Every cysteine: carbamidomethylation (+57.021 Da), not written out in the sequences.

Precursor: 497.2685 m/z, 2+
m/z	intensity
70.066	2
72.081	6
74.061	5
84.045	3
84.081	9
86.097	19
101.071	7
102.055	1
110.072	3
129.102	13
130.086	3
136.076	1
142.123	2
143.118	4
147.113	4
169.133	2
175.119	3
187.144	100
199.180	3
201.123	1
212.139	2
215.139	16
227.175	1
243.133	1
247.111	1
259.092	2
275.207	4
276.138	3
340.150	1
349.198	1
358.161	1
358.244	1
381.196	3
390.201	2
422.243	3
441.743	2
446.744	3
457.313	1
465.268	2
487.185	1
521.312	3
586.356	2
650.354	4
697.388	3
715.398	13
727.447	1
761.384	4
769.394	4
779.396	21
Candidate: TIEEVM[Oxidation]KK (secure)
PTMs: oxidation on M6
Formula: C42H76N10O15S
Intensity explained: 85%
Protein: Cysteine desulfurase IscS (iscS, A3DDC6)
Organism: Acetivibrio thermocellus
Order not fixed by the main ion series: none
Labelled peaks:
m/z 72.081: immonium V
m/z 74.061: a1
m/z 84.045: immonium E-H2O
m/z 84.081: immonium K-NH3
m/z 86.097: immonium L/I
m/z 102.055: immonium E
m/z 129.102: y1-H2O
m/z 130.086: y1-NH3
m/z 147.113: y1
m/z 187.144: a2
m/z 215.139: b2
m/z 243.133: internal-IE
m/z 247.111: internal-VM[Oxidation]
m/z 259.092: internal-EE
m/z 275.207: y2
m/z 276.138: internal-M[Oxidation]K
m/z 340.150: internal-EEV-H2O
m/z 358.161: internal-EEV
m/z 358.244: y3-CH4SO
m/z 381.196: y6-H2O++
m/z 390.201: y6++
m/z 422.243: y3
m/z 446.744: y7++
m/z 457.313: y4-CH4SO
m/z 465.268: precursor-CH4SO++
m/z 521.312: y4
m/z 586.356: y5-CH4SO
m/z 650.354: y5
m/z 715.398: y6-CH4SO
m/z 761.384: y6-H2O
m/z 779.396: y6

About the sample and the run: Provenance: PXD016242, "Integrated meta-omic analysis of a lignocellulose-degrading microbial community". Sample details: organism: SEM1b microbial consortium (Ruminiclostridium thermocellum, Coprothermobacter proteolyticus, Methanothermobacter thermautotrophicus and others); material: cells from culture; medium: spruce cellulose medium; time: 23 h. The protease used was trypsin. The spectra come from Q Exactive, and fragmentation was by HCD.